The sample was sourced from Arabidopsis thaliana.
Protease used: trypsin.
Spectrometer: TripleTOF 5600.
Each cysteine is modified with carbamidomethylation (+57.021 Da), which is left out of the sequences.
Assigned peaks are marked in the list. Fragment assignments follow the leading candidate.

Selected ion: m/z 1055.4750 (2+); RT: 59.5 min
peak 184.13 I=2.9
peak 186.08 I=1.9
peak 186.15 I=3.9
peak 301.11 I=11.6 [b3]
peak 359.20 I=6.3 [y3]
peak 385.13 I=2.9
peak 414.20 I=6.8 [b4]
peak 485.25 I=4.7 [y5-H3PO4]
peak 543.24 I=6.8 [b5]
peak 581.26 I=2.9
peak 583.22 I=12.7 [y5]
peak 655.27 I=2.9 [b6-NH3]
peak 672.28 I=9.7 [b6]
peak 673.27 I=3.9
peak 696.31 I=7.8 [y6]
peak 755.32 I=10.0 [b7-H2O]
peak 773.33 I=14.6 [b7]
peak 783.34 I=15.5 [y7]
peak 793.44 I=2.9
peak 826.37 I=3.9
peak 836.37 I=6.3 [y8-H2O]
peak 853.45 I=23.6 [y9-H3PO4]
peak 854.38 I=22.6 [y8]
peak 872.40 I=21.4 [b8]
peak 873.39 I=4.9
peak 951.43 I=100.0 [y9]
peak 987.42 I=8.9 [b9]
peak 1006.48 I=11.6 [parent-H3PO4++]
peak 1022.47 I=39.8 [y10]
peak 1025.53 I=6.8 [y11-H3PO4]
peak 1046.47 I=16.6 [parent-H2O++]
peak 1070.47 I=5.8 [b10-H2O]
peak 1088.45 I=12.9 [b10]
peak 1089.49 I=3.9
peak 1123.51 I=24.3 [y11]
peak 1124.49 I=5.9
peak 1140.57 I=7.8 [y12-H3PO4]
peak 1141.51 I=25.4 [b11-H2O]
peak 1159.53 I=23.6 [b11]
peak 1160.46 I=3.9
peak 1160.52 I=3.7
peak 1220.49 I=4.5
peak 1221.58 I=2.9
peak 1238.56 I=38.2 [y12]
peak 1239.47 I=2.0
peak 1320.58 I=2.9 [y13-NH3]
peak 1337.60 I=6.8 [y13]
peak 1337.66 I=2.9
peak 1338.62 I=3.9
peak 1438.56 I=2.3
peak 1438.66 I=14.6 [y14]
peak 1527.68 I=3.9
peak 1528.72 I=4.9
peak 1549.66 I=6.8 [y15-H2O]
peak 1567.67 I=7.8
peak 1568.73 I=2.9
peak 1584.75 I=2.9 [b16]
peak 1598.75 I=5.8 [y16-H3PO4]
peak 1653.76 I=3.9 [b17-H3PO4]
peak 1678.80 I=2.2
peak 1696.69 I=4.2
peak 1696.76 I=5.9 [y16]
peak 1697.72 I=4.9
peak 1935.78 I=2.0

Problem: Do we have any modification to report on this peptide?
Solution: Affirmative: phosphorylation on S17.

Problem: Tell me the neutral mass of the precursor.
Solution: Neutral mass: 2108.935 Da; formula: (m/z − 1.00728) × 2.

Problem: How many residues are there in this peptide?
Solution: 20 residues.

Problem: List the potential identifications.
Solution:
1) DGQIEETVDTAPASLGS[+79.9663]PSR 98%

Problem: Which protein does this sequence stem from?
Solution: tRNA-dihydrouridine(16/17) synthase [NAD(P)(+)] (At5g67220, A0A178U7R5), residues 48 to 67 (not unique: other genes encoding it, 2).